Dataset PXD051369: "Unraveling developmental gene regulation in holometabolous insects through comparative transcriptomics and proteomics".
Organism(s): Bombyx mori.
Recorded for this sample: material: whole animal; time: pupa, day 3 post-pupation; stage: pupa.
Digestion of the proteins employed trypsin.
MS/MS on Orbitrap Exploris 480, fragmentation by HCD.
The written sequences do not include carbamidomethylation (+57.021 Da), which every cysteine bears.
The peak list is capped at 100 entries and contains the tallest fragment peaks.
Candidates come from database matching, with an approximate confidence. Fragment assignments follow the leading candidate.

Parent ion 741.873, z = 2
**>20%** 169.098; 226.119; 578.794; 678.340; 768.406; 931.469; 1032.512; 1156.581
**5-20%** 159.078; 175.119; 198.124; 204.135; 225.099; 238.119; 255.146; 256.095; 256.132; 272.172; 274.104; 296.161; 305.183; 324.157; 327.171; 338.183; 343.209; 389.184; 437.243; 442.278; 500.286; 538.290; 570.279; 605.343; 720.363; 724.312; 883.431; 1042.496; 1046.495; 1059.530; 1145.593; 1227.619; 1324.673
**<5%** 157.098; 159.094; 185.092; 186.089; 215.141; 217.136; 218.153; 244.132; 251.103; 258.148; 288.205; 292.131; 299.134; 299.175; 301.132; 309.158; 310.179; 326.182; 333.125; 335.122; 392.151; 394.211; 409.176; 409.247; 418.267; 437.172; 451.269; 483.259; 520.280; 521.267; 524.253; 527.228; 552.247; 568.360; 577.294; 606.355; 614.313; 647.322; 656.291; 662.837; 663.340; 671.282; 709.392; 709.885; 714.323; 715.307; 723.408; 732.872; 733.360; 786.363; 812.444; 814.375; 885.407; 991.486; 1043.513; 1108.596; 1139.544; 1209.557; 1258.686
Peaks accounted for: 175.119 -> y1 +R, 272.172 -> y2 +P, 343.209 -> y3 +A, 442.278 -> y4 +V, 605.343 -> y5 +Y, 768.406 -> y6 +Y, 931.469 -> y7 +Y, 1059.530 -> y8 +Q, 1156.581 -> y9 +P, 578.794 -> y9²⁺, 1227.619 -> y10 +A, 614.313 -> y10²⁺, 1324.673 -> y11 +P, 662.837 -> y11²⁺, 159.078 -> b2 +AS, 256.132 -> b3 +P, 327.171 -> b4 +A, 255.146 -> y2-NH3, 326.182 -> y3-NH3, 1042.496 -> y8-NH3, 570.279 -> y9-NH3²⁺, 238.119 -> b3-H2O, 309.158 -> b4-H2O, 732.872 -> p-H2O²⁺, 733.360 -> p-NH3²⁺, 157.098 -> int(SP-CO), 169.098 -> int(PA), 185.092 -> int(SP), 198.124 -> int(PQ-CO), 226.119 -> int(PQ), 292.131 -> int(QY), 389.184 -> int(PQY), 394.211 -> int(PAPQ), 552.247 -> int(PQYY), 715.307 -> int(PQYYY), 814.375 -> int(PQYYYV), 663.340 -> y11²⁺ M+1
What it could be:
* ASPAPQYYYVAPR: 0.99
Molecular formula: C70H99N17O19
Intensity explained: 59%
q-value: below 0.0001
From protein: Putative cuticle protein (BmorCPH28, C0H6I4)
Stretches of unproven order: A1-S2
Probably mixed in: SHIIPSAASFEAPR (2+), giving 225.099 -> b2, 338.183 -> b3, 451.269 -> b4, 1032.512 -> y10, 1145.593 -> y11, 1258.686 -> y12